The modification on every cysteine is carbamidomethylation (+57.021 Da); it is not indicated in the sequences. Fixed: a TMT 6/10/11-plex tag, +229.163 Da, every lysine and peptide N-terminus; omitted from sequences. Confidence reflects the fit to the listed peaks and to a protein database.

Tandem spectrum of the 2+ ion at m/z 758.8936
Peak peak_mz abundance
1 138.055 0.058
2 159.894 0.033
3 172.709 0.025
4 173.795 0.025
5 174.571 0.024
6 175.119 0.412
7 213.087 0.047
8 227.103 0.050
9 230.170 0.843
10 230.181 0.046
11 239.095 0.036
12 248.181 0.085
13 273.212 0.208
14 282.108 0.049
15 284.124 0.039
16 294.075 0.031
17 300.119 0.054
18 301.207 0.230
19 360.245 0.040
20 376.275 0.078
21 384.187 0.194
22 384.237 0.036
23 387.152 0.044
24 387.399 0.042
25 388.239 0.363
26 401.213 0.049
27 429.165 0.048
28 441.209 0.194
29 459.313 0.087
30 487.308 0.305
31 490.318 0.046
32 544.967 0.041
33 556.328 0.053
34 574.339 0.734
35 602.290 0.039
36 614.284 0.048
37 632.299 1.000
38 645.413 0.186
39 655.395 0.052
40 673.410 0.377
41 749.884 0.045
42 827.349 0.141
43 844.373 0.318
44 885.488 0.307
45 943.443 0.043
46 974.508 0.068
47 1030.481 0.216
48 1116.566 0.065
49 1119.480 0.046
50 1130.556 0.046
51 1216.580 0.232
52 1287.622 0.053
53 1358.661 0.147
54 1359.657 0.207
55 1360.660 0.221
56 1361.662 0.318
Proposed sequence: ASVSVPDSSGPER
ID confidence: 0.99
Other possibilities: none in contention
Mods: only the fixed ones
Precursor error: -0.4 ppm
Explained intensity: 80%
Cleavages seen: 8 of 12
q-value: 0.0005
Protein match: Heterogeneous nuclear ribonucleoprotein K (HNRNPK, P61978)
Residues: 74-86
Species: Homo sapiens
Measured neutral mass: 1515.773 Da
Peptide ends: one end was not made by the enzyme
Order taken from the database: P6-D7, S8-G10, P11-E12
Matched peaks: y(1) = 175.12, int. PD = 213.09, int. PE = 227.10, cleaved tag = 230.17, a(1) = 273.21, int. PDS-H2O = 282.11, int. GPE = 284.12, int. PDS = 300.12, b(1) = 301.21, a(2) = 360.25, y(3)-NH3 = 384.19, int. PDSS = 387.15, b(2) = 388.24, y(3) = 401.21, y(4)-NH3 = 441.21, a(3) = 459.31, b(3) = 487.31, b(4)-H2O = 556.33, b(4) = 574.34, y(6)-H2O = 614.28, y(6) = 632.30, a(5) = 645.41, b(5)-H2O = 655.40, b(5) = 673.41, parent-H2O^2 = 749.88, y(8)-NH3 = 827.35, y(8) = 844.37, b(7) = 885.49, y(9) = 943.44, y(10) = 1030.48, b(10) = 1116.57, y(12) = 1216.58

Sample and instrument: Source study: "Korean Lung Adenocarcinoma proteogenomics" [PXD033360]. Species of origin: Homo sapiens. The sample: material: lung tissue; clinical group: never-smoker lung adenocarcinoma without EGFR or ALK alteration; extract: tryptic peptides, high-pH reversed-phase fraction, global proteome; fraction: 22. Digest: trypsin. Acquired on Q Exactive with HCD.